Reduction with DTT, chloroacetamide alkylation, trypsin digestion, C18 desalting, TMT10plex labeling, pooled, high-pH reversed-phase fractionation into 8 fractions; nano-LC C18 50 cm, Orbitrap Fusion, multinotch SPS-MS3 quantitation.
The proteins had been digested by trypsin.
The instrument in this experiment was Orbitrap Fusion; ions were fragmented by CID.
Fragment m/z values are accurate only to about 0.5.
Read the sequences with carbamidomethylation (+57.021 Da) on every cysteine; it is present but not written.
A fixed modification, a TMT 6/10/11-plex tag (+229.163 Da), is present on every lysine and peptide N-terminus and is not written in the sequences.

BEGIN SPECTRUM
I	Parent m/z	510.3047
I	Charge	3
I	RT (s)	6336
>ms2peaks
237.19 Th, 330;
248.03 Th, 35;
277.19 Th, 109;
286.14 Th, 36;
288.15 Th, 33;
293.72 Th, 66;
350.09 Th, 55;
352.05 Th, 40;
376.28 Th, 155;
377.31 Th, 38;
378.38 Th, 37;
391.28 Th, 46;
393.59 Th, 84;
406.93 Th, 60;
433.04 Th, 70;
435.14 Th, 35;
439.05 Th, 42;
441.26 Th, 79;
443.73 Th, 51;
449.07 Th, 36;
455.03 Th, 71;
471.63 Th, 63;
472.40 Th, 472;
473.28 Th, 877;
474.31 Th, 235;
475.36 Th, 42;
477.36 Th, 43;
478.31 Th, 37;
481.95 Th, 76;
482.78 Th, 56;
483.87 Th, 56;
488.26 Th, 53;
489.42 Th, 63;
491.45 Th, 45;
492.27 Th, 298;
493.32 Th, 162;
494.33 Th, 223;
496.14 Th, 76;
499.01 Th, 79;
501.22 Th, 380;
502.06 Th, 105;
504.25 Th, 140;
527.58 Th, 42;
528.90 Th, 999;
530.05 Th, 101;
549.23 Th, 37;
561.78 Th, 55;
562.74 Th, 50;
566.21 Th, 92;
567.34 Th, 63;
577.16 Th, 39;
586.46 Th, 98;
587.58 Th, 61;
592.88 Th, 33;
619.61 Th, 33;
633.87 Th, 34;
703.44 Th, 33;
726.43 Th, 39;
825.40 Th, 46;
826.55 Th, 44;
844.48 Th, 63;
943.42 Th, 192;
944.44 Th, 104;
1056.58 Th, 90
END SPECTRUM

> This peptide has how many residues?
Residues: 9.

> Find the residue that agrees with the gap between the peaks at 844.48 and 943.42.
The step is 98.94; valine (V) has residue mass 99.07 and matches it.

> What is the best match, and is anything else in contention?
1. LEENEVIPK (prob. 95%)

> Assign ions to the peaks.
y1 +K at 376.28, y2 +P at 473.28, y2++ at 237.19, y3 +I at 586.46, y3++ at 293.72, b5 at 844.48, b6 +V at 943.42, b7 +I at 1056.58, b7++ at 528.90, b6++ or b2 at 472.40, precursor-H2O+++ at 504.25, y1 M+1 at 377.31, y2 M+1 at 474.31, b6 M+1 at 944.44

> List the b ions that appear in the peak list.
b5, b6 and b7.

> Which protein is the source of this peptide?
Syndecan-4 (SDC4, P31431), residues 106 to 114.

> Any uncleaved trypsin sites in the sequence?
None present.